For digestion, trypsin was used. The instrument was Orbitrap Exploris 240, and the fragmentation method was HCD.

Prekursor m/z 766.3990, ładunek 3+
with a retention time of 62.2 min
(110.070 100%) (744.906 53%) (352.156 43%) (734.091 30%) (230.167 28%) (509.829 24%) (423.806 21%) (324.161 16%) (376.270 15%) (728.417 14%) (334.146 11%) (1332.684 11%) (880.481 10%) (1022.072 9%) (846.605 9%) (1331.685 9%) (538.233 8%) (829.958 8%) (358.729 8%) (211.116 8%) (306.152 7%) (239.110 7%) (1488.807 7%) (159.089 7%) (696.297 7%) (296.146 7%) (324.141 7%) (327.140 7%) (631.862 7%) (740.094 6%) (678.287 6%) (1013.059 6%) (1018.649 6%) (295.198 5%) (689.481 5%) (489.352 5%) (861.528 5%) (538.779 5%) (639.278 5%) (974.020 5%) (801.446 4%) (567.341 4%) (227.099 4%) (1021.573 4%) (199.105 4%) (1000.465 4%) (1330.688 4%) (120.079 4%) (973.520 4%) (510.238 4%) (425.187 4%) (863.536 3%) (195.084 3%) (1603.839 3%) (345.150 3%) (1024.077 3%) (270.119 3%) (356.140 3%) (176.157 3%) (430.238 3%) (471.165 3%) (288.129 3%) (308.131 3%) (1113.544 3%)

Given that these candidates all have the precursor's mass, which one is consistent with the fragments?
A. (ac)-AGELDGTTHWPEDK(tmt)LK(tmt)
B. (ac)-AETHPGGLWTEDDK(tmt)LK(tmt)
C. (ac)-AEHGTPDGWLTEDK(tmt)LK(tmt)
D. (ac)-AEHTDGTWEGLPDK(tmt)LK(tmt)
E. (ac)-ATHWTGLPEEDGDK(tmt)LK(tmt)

(ac)-ATHWTGLPEEDGDK(tmt)LK(tmt), listed as E. Matches among the b and y ions: 4 for A, 4 for B, 5 for C, 4 for D and 18 for E.

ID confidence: near certain, 99%
Identified fragments:
y1	376.270
y2	489.352
y3	846.605
y3^2+	423.806
y5	1018.649
y5^2+	509.829
y6^2+	567.341
y7^2+	631.862
y9	1488.807
y9^2+	744.906
y10^2+	801.446
y11^2+	829.958
y12^2+	880.481
y13^2+	973.520
b3	352.156
b4	538.233
b5	639.278
b6	696.297
b3-H2O	334.146
b6-H2O	678.287
a3	324.161
a4	510.238
int PE-CO	199.105
int TH-CO	211.116
int PE	227.099
int TH	239.110
int WT-H2O	270.119
int WT	288.129
int HW-CO	296.146
int HW	324.141
int WTG-H2O	327.140
int WTG	345.150
int PEE	356.140
int THW	425.187
int PEED	471.165
immonium H	110.070
immonium W	159.089
tag ion	230.167
y13^2+ isotope	974.020